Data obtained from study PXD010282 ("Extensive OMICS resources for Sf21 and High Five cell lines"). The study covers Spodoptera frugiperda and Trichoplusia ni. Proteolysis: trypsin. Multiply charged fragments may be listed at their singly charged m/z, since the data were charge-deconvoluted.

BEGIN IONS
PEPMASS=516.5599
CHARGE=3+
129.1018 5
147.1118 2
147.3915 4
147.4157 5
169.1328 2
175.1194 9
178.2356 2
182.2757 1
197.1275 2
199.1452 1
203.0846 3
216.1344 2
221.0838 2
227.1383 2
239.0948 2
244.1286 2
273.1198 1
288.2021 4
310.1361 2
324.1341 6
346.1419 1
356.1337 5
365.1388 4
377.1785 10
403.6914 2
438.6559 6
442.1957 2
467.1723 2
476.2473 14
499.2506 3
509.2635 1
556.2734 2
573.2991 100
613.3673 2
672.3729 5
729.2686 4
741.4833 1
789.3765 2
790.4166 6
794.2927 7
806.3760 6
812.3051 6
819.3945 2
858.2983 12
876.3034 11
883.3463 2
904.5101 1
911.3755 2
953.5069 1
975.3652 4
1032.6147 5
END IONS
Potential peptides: {"MM(ox)DHPTM(ox)VPVSDR": "50%", "M(ox)MDHPTM(ox)VPVSDR": "45%"}
Positional isomers that this scan does not fully resolve.
Protein match: RNA helicase (LOC113495046, A0A7E5VM76); Protein's organism: Trichoplusia ni; Measured neutral mass: 1546.658 Da
Annotation for the leading candidate:
175.1194: y1
377.1785: y3
476.2473: y4
573.2991: y5
672.3729: y6
819.3945: y7
729.2686: b6
365.1388: b6++
876.3034: b7
438.6559: b7++
975.3652: b8
273.1198: y2-NH3
556.2734: y5-NH3
953.5069: y9-CH4SO
467.1723: b4-CH4SO
356.1337: b6-H2O++
812.3051: b7-CH4SO
858.2983: b7-H2O
911.3755: b8-CH4SO
169.1328: internal-VP-CO
197.1275: internal-VP
346.1419: internal-PTM(ox)